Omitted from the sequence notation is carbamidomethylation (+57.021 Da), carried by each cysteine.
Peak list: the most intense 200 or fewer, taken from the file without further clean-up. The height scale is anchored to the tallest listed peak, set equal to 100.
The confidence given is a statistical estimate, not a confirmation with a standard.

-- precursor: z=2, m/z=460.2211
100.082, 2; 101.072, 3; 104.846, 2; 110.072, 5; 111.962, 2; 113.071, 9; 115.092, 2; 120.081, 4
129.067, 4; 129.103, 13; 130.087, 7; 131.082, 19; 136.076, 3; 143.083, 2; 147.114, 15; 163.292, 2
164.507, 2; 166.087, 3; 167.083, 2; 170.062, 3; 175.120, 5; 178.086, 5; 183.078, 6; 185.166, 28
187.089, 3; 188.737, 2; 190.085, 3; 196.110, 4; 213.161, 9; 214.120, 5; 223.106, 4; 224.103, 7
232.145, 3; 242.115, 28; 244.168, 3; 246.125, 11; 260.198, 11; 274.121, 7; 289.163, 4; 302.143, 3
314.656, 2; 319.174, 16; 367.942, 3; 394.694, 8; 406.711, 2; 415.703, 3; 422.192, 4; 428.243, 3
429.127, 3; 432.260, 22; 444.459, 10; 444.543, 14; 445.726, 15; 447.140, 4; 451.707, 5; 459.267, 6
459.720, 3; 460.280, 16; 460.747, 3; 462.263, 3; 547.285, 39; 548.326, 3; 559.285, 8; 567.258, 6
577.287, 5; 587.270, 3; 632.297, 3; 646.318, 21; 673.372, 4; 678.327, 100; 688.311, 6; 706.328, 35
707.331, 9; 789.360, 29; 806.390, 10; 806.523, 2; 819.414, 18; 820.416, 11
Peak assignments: y1 (175.120); y3 (319.174); y4 (432.260); y5 (547.285); y6 (678.327); y7 (806.390); b2 (242.115); y7-NH3 (789.360); y7-H2O++ (394.694); b2-H2O (224.103); a2 (214.120); parent-NH3++ (451.707); imm(Q) (101.072)
Call: (+42.01)-AQMDLSGR (0.99)
Bond coverage: 6 of 7 | Species: Homo sapiens

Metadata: The material is from Homo sapiens. Proteins were digested with trypsin. The method of fragmentation was HCD.